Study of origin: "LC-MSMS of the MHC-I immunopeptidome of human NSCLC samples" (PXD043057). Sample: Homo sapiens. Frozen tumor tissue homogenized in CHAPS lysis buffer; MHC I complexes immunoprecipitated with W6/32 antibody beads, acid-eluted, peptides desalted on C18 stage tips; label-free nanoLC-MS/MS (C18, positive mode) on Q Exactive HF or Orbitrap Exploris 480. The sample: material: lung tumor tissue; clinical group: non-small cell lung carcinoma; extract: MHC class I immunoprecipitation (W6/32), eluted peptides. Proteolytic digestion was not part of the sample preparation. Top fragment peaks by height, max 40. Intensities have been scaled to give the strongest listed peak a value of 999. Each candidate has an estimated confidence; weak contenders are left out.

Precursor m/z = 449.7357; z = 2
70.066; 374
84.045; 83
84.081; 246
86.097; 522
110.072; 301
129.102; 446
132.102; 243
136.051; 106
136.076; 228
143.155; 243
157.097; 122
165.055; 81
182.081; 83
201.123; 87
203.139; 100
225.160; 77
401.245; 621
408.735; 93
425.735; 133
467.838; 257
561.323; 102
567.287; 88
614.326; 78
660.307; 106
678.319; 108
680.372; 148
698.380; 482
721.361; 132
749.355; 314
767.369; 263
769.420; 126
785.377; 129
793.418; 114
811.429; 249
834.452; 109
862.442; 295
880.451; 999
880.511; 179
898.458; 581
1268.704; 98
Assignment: EAHTKEAL
Chance of being right: 99%
Competing matches: none
Modified residues: none; Error: +1.4 ppm; Explained intensity: 41%; Backbone bonds with an ion: 6 of 7; Protein: Lysine-specific demethylase PHF2 (PHF2, O75151); Residues: 549-556; Species: Homo sapiens; Residues whose order the peaks leave open: T4-K5
Assignments: 132.102 y1, 203.139 y2, 561.323 y5, 698.380 y6, 769.420 y7, 567.287 b5, 767.369 b7, 680.372 y6-H2O, 678.319 b6-H2O, 749.355 b7-H2O, 898.458 parent, 84.045 immonium E-H2O, 84.081 immonium K-NH3, 86.097 immonium L/I, 110.072 immonium H